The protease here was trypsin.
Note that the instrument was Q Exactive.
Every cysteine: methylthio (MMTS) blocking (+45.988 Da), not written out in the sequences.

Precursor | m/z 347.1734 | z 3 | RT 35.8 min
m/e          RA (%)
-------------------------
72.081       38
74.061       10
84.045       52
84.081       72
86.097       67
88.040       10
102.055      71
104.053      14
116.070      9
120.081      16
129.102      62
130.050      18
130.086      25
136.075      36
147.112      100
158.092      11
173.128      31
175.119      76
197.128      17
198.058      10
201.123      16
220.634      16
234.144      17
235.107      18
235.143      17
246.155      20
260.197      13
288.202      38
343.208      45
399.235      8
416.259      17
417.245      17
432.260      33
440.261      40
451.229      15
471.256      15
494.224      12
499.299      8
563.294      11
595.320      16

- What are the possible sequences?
  1. KYSDEELR, probability 99%

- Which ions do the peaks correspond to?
  84.045 imm(E-H2O)
84.081 imm(K-NH3)
86.097 imm(L/I)
88.040 imm(D)
102.055 imm(E)
136.075 imm(Y)
158.092 y1-NH3
175.119 y1
288.202 y2
399.235 y3-H2O
417.245 y3
494.224 b4

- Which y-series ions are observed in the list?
  y1, y2 and y3.